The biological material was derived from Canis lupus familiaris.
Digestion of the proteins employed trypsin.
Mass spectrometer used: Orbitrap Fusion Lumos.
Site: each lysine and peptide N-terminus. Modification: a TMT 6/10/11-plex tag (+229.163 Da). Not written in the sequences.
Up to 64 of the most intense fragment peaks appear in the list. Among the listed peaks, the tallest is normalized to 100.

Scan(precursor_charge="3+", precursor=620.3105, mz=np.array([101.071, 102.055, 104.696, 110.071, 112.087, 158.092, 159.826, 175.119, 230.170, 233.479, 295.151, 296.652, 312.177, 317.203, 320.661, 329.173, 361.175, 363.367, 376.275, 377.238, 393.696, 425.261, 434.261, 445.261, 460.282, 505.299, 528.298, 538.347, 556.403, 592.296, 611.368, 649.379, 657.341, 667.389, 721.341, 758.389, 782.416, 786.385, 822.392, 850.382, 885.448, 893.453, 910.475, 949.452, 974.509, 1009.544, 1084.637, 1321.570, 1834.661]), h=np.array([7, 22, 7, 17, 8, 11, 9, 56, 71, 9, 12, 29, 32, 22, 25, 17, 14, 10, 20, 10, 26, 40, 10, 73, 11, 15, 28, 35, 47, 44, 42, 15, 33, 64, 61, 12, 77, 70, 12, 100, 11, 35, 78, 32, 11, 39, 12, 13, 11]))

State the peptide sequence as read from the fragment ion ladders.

Precursor m/z 620.3105, charge 3+, neutral mass 1857.910 Da.

y ladder from the C-terminus, baseline water + proton = 19.018:
y1 175.119: +156.101 = R
y2 312.177: +137.058 = H
y3 425.261: +113.084 = L/I
y4 538.347: +113.086 = L/I
y5 667.389: +129.042 = E
y6 782.416: +115.027 = D
y7 910.475: +128.059 = Q
y8 1009.544: +99.069 = V
MH+ exceeds the last y ion by 849.37, corresponding to a gap that this step does not resolve

The b series is read from the N-terminus and starts from a proton (1.007):
b1 317.203: +316.196 = S with the terminal +229.16
b2 445.261: +128.058 = Q
b3 592.296: +147.035 = M(+15.99)
b4 721.341: +129.045 = E
b5 850.382: +129.041 = E
b6 949.452: +99.070 = V
b? 1321.570: +372.118 = a gap that this step does not resolve

For the matched peptide, SQM(+15.99)EEVQDELIHR, the calculated mass is 1857.909 Da. The steps do not tell L from I, so the letters chosen there are not shown by the ladders.

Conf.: secure
Assigned peaks: {"850.38": "b5", "910.48": "y7", "782.42": "y6", "445.26": "b2", "230.17": "intact tag", "786.39": "b5-CH4SO", "667.39": "y5", "721.34": "b4", "175.12": "y1", "592.30": "b3", "425.26": "y3", "1009.54": "y8", "538.35": "y4", "893.45": "y7-NH3", "657.34": "b4-CH4SO", "312.18": "y2", "949.45": "b6", "528.30": "b3-CH4SO", "317.20": "b1", "102.06": "imm. E", "110.07": "imm. H", "649.38": "y5-H2O", "1321.57": "b9", "822.39": "a5", "295.15": "y2-NH3", "158.09": "y1-NH3", "885.45": "b6-CH4SO", "112.09": "imm. R-NH3", "101.07": "imm. Q"}